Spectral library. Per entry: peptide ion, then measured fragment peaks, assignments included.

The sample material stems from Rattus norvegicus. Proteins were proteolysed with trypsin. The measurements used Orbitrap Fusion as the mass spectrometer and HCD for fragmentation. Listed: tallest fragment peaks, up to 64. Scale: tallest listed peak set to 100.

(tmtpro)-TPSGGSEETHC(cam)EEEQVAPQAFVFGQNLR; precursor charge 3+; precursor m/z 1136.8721
173.499	35	?
175.119	16	y1
226.119	19	internal PQ
230.170	17	?
239.114	8	internal TH
290.081	9	internal C(cam)E
297.156	21	internal APQ
298.097	12	internal HC(cam)
305.214	17	tag ion
362.236	15	?
378.267	14	a1
385.219	9	y3-NH3
392.247	11	?
406.262	100	b1
419.123	8	internal C(cam)EE
444.224	16	internal PQAF
451.321	9	?
587.326	18	y5
590.347	10	b3
621.308	7	?
630.313	13	?
635.305	13	b10-H2O^2
644.311	12	b10^2
652.823	14	?
677.379	29	?
678.821	16	?
704.390	15	b5
710.328	22	?
710.830	28	?
724.326	24	b11^2
734.394	34	y6
743.843	8	?
774.850	7	?
775.351	8	?
788.848	23	b12^2
789.348	25	b12^2+i
790.464	16	?
791.422	9	b6
833.462	17	y7
839.874	9	?
853.368	25	b13^2
853.870	36	b13^2+i
903.547	13	?
904.393	13	?
908.885	8	b14-H2O^2
917.890	36	b14^2
920.463	18	b7
926.402	12	?
926.904	24	?
968.422	11	?
980.531	19	y8
981.918	26	b15^2
982.420	44	b15^2+i
1032.590	7	?
1049.506	37	b8
1051.568	16	y9
1132.545	9	b9-H2O
1150.554	31	b9
1276.679	86	y11
1277.682	92	y11+i
1347.717	45	y12
1348.719	55	y12+i
1446.784	13	y13
1447.787	19	y13+i
P(correct): 99%

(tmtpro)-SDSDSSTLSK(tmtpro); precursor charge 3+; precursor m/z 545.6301
125.071	7	?
136.076	26	?
153.066	8	?
156.077	20	?
157.061	8	?
158.093	7	?
159.077	6	?
171.077	10	?
175.119	36	?
185.056	7	?
187.145	15	?
226.257	7	?
230.171	28	?
232.177	9	?
233.181	14	?
235.119	8	?
238.155	8	?
255.146	10	?
258.659	8	?
272.172	33	?
276.217	6	?
288.652	6	?
305.215	46	tag ion
322.242	8	?
323.225	18	?
348.221	9	?
348.257	10	?
388.252	12	?
388.289	9	?
392.247	37	b1
405.279	11	?
406.263	22	?
409.232	12	?
420.242	8	?
423.289	10	?
433.274	31	?
451.321	91	y1
477.337	8	?
505.332	22	?
506.327	7	?
507.275	42	b2
512.837	9	?
520.343	11	y2-H2O
522.315	9	?
534.322	41	?
538.353	100	y2
548.374	12	?
574.354	8	?
576.297	20	b3-H2O
577.364	7	?
594.307	27	b3
605.359	27	?
640.331	11	?
651.438	16	y3
676.397	7	?
685.381	18	?
709.334	82	b4
778.355	14	b5-H2O
796.366	18	b5
800.405	8	?
865.387	24	b6-H2O
948.427	7	?
959.479	7	?
966.436	17	b7-H2O
P(correct): 99%

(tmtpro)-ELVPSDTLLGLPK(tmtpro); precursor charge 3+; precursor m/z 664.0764
120.081	5	?
136.076	3	?
175.119	4	?
183.150	3	internal LP-CO
185.093	5	internal PS
187.108	1	?
187.145	1	internal TL-CO
199.181	1	internal LL-CO
211.145	2	internal LP
213.088	1	?
215.139	1	internal TL
227.176	2	internal LL
230.171	4	?
233.181	4	?
274.690	9	y2^2
282.109	8	internal PSD-H2O
284.161	4	internal VPS
286.104	1	?
300.120	14	internal PSD
303.345	2	?
305.215	8	tag ion
355.162	1	?
357.142	3	?
365.147	1	?
373.174	3	?
381.214	1	?
383.157	24	?
388.288	4	?
401.168	10	internal PSDT
418.300	3	?
433.274	4	?
434.258	11	b1
451.321	17	y1
452.284	2	?
468.246	3	?
514.784	2	?
519.348	3	a2
523.789	6	?
531.383	2	?
546.339	1	?
547.343	32	b2
548.374	66	y2
592.364	1	?
618.380	2	?
618.417	6	a3
619.325	2	?
619.353	1	?
630.451	1	?
645.410	2	?
646.411	100	b3
706.387	2	?
718.480	7	y4
729.521	1	?
732.466	1	?
829.461	8	?
830.495	3	b5
835.427	3	?
918.468	2	?
945.524	10	b6
957.521	1	?
1002.547	1	?
1028.561	10	b7-H2O
1046.574	7	b7
1159.656	1	b8
P(correct): 99%

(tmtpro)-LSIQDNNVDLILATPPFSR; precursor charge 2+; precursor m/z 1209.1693
120.081	16	immonium F
136.076	6	?
173.498	43	?
173.503	10	?
175.119	32	y1
217.134	7	?
230.170	31	?
232.177	7	?
233.180	10	?
248.194	8	?
304.231	7	?
305.215	56	tag ion
323.172	7	?
332.160	7	internal PFS
342.180	7	internal PPF
390.304	48	a1
418.299	98	b1
420.242	12	?
429.213	9	internal PPFS
433.273	13	?
446.240	15	?
447.224	9	?
451.320	32	?
477.337	7	a2
487.320	12	b2-H2O
489.246	9	y4-NH3
505.331	73	b2
506.272	8	y4
537.304	6	?
543.293	18	?
548.373	13	?
562.315	13	?
564.405	10	?
585.314	9	y5-H2O
586.298	45	y5-NH3
590.420	13	a3
594.831	10	?
600.404	15	b3-H2O
603.325	100	y5
618.414	16	b3
665.452	8	?
704.372	19	y6
709.383	11	?
746.473	18	b4
775.410	14	y7
778.536	6	?
822.470	9	?
861.500	19	b5
888.494	17	y8
1001.574	7	y9
1002.582	11	?
1008.532	26	?
1070.632	6	?
1089.584	9	b7
1100.698	20	?
1114.661	49	y10
1201.162	7	?
1218.668	6	?
1229.689	14	y11
1303.682	14	b9
1417.767	7	?
1556.842	12	y14
1557.844	15	y14+i
1672.865	7	?
P(correct): 99%

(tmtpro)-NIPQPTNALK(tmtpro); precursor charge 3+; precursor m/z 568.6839
120.081	2	?
158.093	5	internal NA-CO
171.113	12	internal PT-CO
175.119	1	?
181.098	8	internal PT-H2O
186.088	4	internal NA
198.088	2	internal TN-H2O
198.124	4	internal PQ-CO
199.108	7	internal PT
216.098	3	internal TN
226.083	3	?
226.119	23	internal PQ
230.171	10	?
232.141	4	?
232.177	2	?
233.181	3	?
250.120	1	?
252.677	2	?
269.125	2	internal TNA-H2O
287.135	4	internal TNA
295.141	5	internal PTN-H2O
297.120	2	?
305.215	9	tag ion
312.156	2	?
313.151	10	internal PTN
356.194	2	?
384.188	9	internal PTNA
388.288	4	?
389.183	2	?
391.263	7	a1
418.255	3	?
419.258	95	b1
450.317	2	?
451.321	53	y1
452.252	3	?
461.305	2	?
504.348	36	a2
531.339	3	?
532.343	100	b2
564.406	28	y2
629.396	4	b3
635.443	11	y3
646.423	5	?
729.459	9	a4
732.459	2	y4-NH3
749.486	8	y4
757.454	26	b4
850.534	4	y5
860.517	3	?
947.587	2	y6
P(correct): 99%